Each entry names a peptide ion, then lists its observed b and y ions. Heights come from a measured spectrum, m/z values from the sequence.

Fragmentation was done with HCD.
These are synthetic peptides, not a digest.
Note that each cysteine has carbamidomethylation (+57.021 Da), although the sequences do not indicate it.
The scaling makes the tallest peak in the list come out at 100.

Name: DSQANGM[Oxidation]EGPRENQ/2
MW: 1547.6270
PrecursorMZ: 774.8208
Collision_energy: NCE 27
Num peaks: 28
147.076 28 y1
203.066 8 b2
261.119 28 y2
331.125 44 b3
390.162 8 y3
402.162 62 b4
516.205 21 b5
546.263 5 y4
573.226 11 b6
574.243 8 y10++
609.762 20 y11++
643.316 59 y5
644.765 3 b12++
673.791 42 y12++
700.337 100 y6
701.786 21 b13++
717.307 10 y13++
720.262 12 b7
829.380 62 y7
849.304 17 b8
906.326 11 b9
976.415 19 y8
1033.437 81 y9
1147.480 72 y10
1159.480 10 b11
1218.517 45 y11
1288.522 11 b12
1402.565 6 b13

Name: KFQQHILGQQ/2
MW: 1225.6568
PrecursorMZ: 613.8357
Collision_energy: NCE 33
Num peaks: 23
147.076 100 y1
275.135 7 y2
276.171 4 b2
332.156 10 y3
335.177 9 b5++
391.719 15 b6++
404.229 5 b3
445.241 13 y4
448.261 11 b7++
476.254 1 y8++
476.772 8 b8++
532.288 9 b4
540.801 23 b9++
558.325 3 y5
669.347 29 b5
695.383 9 y6
782.431 28 b6
823.442 2 y7
895.515 25 b7
951.501 3 y8
952.536 12 b8
1080.595 11 b9
1098.569 5 y9

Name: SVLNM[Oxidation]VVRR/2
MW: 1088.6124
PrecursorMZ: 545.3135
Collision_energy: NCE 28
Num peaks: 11
175.119 100 y1
187.108 59 b2
300.192 15 b3
331.220 9 y2
395.721 16 y6++
452.263 35 y7++
501.797 6 y8++
529.357 10 y4
561.270 11 b5
790.435 11 y6
915.508 51 b8

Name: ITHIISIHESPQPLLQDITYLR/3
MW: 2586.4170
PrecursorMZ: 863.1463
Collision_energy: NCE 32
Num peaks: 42
175.119 12 y1
215.139 6 b2
288.203 4 y2
352.198 59 b3
451.266 12 y3
458.274 8 b8++
465.282 30 b4
522.795 11 b9++
552.314 18 y4
566.311 20 b10++
578.366 12 b5
614.838 6 b11++
616.356 34 y10++
665.398 42 y5
678.867 32 b12++
680.385 3 y11++
727.394 7 b13++
728.912 6 y12++
778.482 4 b7
780.425 29 y6
783.936 7 b14++
840.478 3 b15++
905.478 9 y15++
908.484 52 y7
915.541 7 b8
962.020 3 y16++
1005.536 11 y17++
1018.562 3 b18++
1021.568 49 y8
1044.584 9 b9
1062.078 7 y18++
1118.620 9 y19++
1131.616 15 b10
1134.652 11 y9
1187.150 5 y20++
1231.704 100 y10
1356.727 13 b12
1359.763 4 y11
1456.816 26 y12
1543.848 13 y13
1672.891 6 y14
1809.949 3 y15

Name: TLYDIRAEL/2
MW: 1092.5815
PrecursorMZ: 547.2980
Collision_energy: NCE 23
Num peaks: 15
132.102 3 y1
215.139 41 b2
378.202 3 b3
440.232 11 y7++
481.751 5 b8++
488.283 4 y4
493.229 2 b4
496.774 3 y8++
601.367 9 y5
716.394 20 y6
762.414 2 b6
833.452 1 b7
879.457 100 y7
962.494 4 b8
992.541 2 y8

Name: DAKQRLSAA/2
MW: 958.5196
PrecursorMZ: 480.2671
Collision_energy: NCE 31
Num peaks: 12
161.092 13 y2
187.071 11 b2
300.167 10 b5++
315.166 5 b3
387.235 53 y7++
400.225 9 b7++
422.754 58 y8++
435.743 8 b8++
517.309 25 y5
645.368 100 y6
712.410 7 b6
773.463 34 y7

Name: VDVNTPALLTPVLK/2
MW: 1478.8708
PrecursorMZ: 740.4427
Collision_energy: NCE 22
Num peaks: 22
147.113 7 y1
215.103 8 b2
260.197 3 y2
314.171 12 b3
428.214 9 b4
456.318 17 y4
476.315 4 y9++
526.839 3 y10++
529.262 47 b5
557.366 15 y5
633.395 7 y12++
670.450 7 y6
690.909 4 y13++
697.352 4 b7
783.534 4 y7
810.436 4 b8
854.571 3 y8
923.520 7 b9
951.624 100 y9
1024.567 6 b10
1052.671 13 y10
1166.714 14 y11

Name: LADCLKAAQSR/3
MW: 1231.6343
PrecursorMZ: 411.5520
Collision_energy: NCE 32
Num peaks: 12
175.119 28 y1
185.128 13 b2
330.693 11 y6++
390.210 10 y3
461.247 27 y4
467.250 26 y8++
524.764 36 y9++
532.284 90 y5
560.282 100 y10++
660.379 58 y6
773.463 21 y7
933.493 6 y8

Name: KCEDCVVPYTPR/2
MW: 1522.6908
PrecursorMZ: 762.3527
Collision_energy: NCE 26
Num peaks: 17
272.172 9 y2
289.133 10 b2
373.219 2 y3
418.175 4 b3
533.202 16 b4
633.336 100 y5
693.233 3 b5
698.305 3 y11++
732.404 23 y6
792.302 13 b6
831.472 7 y7
891.370 49 b7
991.503 20 y8
1106.530 12 y9
1151.486 2 b9
1235.573 18 y10
1395.603 22 y11

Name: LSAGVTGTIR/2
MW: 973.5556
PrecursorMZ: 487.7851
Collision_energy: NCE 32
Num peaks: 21
175.119 9 y1
201.123 31 b2
272.160 1 b3
274.164 1 y5++
288.203 2 y2
323.698 2 y6++
329.182 10 b4
352.208 1 y7++
387.727 1 y8++
389.251 3 y3
428.250 3 b5
431.243 1 y9++
446.272 28 y4
529.298 3 b6
547.320 98 y5
586.320 1 b7
646.388 21 y6
687.367 1 b8
703.410 79 y7
774.447 100 y8
861.479 66 y9

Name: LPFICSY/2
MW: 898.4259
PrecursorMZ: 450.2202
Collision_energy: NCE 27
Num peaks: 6
182.081 27 y1
211.144 40 b2
358.213 100 b3
429.144 21 y3
471.297 38 b4
786.349 25 y6

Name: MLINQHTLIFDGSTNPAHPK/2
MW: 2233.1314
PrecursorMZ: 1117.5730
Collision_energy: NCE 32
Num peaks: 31
147.113 11 y1
244.166 100 y2
245.132 71 b2
358.216 21 b3
381.224 59 y3
472.259 16 b4
549.314 93 y5
600.317 26 b5
663.357 14 y6
692.358 21 b12++
737.376 56 b6
764.405 9 y7
817.918 18 y15++
838.424 75 b7
851.437 13 y8
908.458 88 y9
938.969 17 y17++
951.508 58 b8
995.511 15 y18++
995.994 38 b18++
1023.485 32 y10
1064.592 59 b9
1170.554 100 y11
1211.661 16 b10
1283.638 62 y12
1326.688 28 b11
1396.722 51 y13
1497.770 54 y14
1634.828 36 y15
1685.832 24 b15
1853.921 26 b17